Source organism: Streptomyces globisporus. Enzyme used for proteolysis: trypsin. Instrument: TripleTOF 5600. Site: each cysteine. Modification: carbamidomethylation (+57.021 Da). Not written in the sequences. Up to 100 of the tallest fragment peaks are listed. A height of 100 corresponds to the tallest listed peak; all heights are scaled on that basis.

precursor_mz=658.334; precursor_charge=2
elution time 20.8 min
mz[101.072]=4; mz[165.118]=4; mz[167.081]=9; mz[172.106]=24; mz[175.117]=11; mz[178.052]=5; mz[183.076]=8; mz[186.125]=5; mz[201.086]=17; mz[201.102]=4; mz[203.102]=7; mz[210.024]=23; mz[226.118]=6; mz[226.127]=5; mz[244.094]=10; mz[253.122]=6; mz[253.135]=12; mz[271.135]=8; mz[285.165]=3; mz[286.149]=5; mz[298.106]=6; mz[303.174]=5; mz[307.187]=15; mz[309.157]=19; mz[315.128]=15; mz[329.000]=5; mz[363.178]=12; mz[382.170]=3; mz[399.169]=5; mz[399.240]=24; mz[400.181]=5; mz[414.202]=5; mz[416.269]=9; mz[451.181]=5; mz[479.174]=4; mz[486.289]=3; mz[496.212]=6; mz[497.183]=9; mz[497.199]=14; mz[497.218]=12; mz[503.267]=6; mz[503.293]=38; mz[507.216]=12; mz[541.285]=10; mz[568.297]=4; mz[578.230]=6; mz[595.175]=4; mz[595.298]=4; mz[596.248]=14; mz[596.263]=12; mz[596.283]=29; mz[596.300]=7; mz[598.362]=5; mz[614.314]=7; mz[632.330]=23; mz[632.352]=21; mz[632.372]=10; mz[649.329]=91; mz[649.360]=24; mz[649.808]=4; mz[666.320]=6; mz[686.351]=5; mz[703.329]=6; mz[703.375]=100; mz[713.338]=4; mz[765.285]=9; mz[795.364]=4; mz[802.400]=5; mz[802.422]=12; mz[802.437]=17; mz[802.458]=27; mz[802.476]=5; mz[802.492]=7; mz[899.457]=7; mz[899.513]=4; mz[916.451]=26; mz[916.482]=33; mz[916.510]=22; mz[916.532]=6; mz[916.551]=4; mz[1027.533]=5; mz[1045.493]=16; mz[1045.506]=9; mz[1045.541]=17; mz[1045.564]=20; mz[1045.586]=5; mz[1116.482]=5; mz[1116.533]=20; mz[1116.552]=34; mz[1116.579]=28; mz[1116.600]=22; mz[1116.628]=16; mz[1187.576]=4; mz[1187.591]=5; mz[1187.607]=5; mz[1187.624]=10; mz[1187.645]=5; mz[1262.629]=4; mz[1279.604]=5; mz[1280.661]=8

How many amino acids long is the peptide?
12 residues long.

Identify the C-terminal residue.
That is arginine (R).

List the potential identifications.
QAAENVAESLQR
Confidence: 99%

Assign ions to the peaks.
a1	101.072
a2	172.106
y1	175.117
b2-NH3	183.076
internal AE	201.086
internal EN	244.094
b3	271.135
y2-H2O	285.165
y2-NH3	286.149
y2	303.174
internal AEN	315.128
b4-H2O	382.170
y3-NH3	399.240
b4	400.181
y3	416.269
b5-H2O	496.212
b5-NH3	497.199
y4	503.293
b6-NH3	596.263
y5-H2O	614.314
y5	632.330
precursor-H2O++	649.329
precursor-NH3++	649.808
b7-H2O	666.320
y6-NH3	686.351
y6	703.375
b8-H2O	795.364
y7	802.437
y8-NH3	899.457
y8	916.482
y9-H2O	1027.533
y9	1045.541
y10	1116.552
y11	1187.607

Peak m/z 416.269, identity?
Assignment for m/z 416.269: y3, i.e. the last 3 residues (LQR), charge 1+.